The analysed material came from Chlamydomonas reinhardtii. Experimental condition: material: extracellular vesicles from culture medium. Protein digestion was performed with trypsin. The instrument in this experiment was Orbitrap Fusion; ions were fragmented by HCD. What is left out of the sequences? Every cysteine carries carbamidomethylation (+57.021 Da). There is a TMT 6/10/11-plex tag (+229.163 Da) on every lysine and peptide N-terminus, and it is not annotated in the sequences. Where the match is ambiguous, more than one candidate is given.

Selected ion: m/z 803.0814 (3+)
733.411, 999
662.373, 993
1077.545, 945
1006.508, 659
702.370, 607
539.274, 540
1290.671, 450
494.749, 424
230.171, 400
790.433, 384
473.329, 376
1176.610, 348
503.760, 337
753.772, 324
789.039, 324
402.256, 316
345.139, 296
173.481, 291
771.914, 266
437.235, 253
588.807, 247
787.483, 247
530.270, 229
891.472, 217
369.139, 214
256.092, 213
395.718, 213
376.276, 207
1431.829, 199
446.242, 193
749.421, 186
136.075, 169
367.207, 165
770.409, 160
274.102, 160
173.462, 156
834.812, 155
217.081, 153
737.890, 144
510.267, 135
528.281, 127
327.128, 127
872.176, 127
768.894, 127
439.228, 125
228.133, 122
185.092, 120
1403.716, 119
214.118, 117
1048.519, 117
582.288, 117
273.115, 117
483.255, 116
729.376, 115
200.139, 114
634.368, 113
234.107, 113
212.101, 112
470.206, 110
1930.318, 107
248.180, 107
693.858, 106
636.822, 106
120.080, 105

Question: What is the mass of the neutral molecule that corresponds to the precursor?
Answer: Take the m/z, subtract 1.00728, multiply what remains by 3, and you get 2406.222 Da.

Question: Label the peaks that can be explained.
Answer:
- b5, 733.41
- b4, 662.37
- b9, 1077.55
- b8, 1006.51
- b11, 1290.67
- tag ion, 230.17
- b6, 790.43
- b10, 1176.61
- b2, 402.26
- int AGTD, 345.14
- b7, 891.47
- int GTD-H2O, 256.09
- immonium Y, 136.08
- int GTD, 274.10
- y2-NH3, 217.08
- int AAA, 214.12
- y2, 234.11

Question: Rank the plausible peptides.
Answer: ATPYAGTDAVNIAAANSLAATTN
Match probability: 0.99

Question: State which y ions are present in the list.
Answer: y2.